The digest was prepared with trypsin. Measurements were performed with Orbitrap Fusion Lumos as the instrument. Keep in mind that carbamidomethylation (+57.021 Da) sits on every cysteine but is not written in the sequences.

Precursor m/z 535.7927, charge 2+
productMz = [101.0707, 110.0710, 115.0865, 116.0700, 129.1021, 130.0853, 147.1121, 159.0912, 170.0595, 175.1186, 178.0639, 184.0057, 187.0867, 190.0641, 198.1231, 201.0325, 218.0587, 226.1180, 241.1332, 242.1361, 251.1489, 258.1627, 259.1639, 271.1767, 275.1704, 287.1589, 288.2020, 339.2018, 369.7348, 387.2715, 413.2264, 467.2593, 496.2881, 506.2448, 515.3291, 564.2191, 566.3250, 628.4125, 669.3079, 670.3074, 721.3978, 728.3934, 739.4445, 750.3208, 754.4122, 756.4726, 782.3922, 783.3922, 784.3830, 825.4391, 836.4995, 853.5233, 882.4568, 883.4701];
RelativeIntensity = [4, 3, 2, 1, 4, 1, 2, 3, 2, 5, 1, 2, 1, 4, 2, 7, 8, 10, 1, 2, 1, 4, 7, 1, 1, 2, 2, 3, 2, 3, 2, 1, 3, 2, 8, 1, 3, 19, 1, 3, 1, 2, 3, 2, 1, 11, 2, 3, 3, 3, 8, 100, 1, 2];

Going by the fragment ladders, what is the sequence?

Precursor (2+) at m/z 535.7927: neutral mass 1069.571 Da.

From the C-terminus, the y series, with water plus one proton (19.018) as its origin:
y1 175.1186: +156.1008 = R
y2 288.2020: +113.0834 = L/I
y3 387.2715: +99.0695 = V
y4 515.3291: +128.0576 = Q
y5 628.4125: +113.0834 = L/I
y6 756.4726: +128.0601 = Q
y7 853.5233: +97.0507 = P
Last y ion to whole peptide (MH+): 217.05 = maybe C(+57.02) + G; order not shown

These steps get as far as [gap 217.05]PQLQVLR, leaving the gaps open. Leu and Ile weigh the same, so both are written L.

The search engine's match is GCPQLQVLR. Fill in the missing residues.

The gap of 217.05 is GC[Carbamidomethyl], calculated 217.052.
Calculated mass 1069.570 Da; observed 1069.571 Da.

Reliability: 0.99
Interpreted peaks: 175.1186 = y1 | 288.2020 = y2 | 387.2715 = y3 | 515.3291 = y4 | 628.4125 = y5 | 756.4726 = y6 | 853.5233 = y7 | 218.0587 = b2 | 271.1767 = y2-NH3 | 739.4445 = y6-NH3 | 836.4995 = y7-NH3 | 190.0641 = a2 | 198.1231 = int PQ-CO | 226.1180 = int PQ | 339.2018 = int PQL | 467.2593 = int PQLQ | 566.3250 = int PQLQV | 101.0707 = Imm-Q